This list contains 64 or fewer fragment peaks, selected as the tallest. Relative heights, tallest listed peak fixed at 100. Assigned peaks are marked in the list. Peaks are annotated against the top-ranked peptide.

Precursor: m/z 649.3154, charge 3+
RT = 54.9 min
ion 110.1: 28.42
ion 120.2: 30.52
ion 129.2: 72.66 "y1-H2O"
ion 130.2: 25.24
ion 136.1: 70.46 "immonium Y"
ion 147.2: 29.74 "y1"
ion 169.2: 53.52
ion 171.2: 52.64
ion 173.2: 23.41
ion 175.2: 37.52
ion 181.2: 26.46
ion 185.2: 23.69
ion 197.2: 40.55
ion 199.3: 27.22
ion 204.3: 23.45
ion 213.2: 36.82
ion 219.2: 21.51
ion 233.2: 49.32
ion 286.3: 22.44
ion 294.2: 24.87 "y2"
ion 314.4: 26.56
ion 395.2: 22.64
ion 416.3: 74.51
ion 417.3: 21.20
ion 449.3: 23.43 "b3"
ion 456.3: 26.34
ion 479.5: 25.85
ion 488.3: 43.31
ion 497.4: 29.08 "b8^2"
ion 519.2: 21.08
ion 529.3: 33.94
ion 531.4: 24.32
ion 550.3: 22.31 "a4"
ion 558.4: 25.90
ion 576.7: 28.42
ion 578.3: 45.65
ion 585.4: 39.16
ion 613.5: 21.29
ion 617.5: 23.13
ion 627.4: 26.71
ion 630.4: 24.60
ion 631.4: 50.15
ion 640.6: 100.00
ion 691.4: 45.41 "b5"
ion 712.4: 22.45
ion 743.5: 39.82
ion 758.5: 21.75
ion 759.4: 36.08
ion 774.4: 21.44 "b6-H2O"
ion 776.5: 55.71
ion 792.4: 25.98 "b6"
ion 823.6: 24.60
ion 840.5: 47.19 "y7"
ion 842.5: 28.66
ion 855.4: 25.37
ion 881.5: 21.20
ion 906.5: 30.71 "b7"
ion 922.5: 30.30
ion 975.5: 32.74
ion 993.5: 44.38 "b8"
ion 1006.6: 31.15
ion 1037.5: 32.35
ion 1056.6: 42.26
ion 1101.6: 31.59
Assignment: YREEITNSLNTM(+15.99)LAM(+15.99)K
Chance of being right: 99%
Close rivals: none
Precursor error: -2.1 ppm
Intensity explained: 22%
Bond coverage: 8 of 15
Source protein: Uncharacterized protein (SPN3US_0194, G5DET7)
Protein's organism: Salmonella phage
Order not fixed by the main ion series: Y1-E3, E4-I5, N10-A14

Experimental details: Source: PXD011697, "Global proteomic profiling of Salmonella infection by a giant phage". Source organism: Salmonella phage SPN3US. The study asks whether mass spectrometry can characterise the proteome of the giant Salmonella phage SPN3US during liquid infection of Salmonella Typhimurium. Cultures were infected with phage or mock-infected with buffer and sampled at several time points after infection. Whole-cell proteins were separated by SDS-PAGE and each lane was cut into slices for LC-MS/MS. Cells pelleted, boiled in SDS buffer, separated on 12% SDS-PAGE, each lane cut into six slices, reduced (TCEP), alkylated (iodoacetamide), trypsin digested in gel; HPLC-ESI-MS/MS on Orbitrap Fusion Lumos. For digestion, trypsin was used. Run on Orbitrap Fusion Lumos. Fragment masses are of low resolution, good to about 0.5 m/z.